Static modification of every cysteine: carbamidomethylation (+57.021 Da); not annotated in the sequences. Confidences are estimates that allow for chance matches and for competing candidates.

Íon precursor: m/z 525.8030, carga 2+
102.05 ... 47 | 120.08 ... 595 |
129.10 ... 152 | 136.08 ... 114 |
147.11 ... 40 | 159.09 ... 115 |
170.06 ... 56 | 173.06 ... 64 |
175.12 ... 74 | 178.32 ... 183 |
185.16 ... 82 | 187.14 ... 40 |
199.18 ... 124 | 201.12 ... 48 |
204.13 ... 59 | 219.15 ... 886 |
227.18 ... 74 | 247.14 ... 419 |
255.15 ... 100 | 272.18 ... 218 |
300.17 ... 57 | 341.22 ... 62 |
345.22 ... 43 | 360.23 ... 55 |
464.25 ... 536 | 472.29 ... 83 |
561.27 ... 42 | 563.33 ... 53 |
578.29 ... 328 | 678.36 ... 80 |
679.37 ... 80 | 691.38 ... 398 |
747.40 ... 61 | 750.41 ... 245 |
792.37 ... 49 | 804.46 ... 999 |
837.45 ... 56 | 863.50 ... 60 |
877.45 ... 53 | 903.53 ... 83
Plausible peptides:
1. FVILNPYGK (0.50)
2. FVIINPYGK (0.50)
Leucine and isoleucine cannot be told apart here.
Observed mass: 1049.591 Da
Marked peaks (best match): 147.11 (y(1)); 204.13 (y(2)); 464.25 (y(4)); 578.29 (y(5)); 691.38 (y(6)); 804.46 (y(7)); 903.53 (y(8)); 247.14 (b(2)); 360.23 (b(3)); 129.10 (y(1)-H2O); 561.27 (y(5)-NH3); 219.15 (a(2)); 199.18 (internal-IL-CO); 227.18 (internal-IL); 341.22 (internal-ILN); 120.08 (imm(F)); 136.08 (imm(Y))

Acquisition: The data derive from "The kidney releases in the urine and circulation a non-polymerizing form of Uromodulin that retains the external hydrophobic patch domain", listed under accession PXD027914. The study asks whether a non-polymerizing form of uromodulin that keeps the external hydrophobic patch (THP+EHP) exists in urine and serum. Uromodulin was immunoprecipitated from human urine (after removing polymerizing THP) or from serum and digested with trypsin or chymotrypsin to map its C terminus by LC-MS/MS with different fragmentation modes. Cleavage enzyme: trypsin. The fragmentation method was HCD.